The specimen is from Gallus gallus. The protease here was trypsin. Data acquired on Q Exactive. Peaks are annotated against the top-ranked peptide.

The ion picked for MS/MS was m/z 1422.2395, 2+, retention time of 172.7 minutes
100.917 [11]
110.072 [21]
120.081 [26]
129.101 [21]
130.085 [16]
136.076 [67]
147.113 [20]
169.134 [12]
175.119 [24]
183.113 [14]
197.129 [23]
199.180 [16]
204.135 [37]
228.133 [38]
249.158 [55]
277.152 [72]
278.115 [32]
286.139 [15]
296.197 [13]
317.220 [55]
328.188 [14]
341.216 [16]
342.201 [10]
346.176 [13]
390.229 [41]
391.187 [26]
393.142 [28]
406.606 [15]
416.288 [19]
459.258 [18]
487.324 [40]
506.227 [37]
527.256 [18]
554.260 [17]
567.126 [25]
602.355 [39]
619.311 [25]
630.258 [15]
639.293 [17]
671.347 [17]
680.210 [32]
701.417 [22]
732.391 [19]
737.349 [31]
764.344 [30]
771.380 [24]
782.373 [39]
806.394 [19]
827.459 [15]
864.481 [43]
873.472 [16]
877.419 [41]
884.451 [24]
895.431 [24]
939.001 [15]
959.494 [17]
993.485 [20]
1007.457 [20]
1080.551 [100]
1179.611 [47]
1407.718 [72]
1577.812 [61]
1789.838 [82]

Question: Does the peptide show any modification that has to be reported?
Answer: No modifications to list.

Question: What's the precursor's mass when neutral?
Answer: Computed: 2842.464 Da. Method: (m/z − 1.00728) × 2.

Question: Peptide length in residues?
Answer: 25 residues in total.

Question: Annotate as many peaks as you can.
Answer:
y1	147.113
y2	204.135
y3	317.220
y4	416.288
y5	487.324
y6	602.355
y7	701.417
y8	864.481
y10	1080.551
y11	1179.611
y13	1407.718
y15	1577.812
b2	277.152
b6	782.373
y1-H2O	129.101
y1-NH3	130.085
a2	249.158
int(LN)	228.133
int(NY)	278.115
int(AVD)	286.139
int(VDL)	328.188
int(AVLG)	341.216
int(DLL)	342.201
int(NYD)	393.142
int(LNYD)	506.227
int(YLNY)	554.260
Y immonium	136.076

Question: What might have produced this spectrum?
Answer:
  LYLNYDLLEEAVDLVSEYVDAVLGK (confidence 0.99)

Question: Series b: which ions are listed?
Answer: b2 and b6.

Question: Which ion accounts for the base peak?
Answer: m/z 1080.551 is labelled y10, which refers to the last 10 residues (SEYVDAVLGK), charge 1+.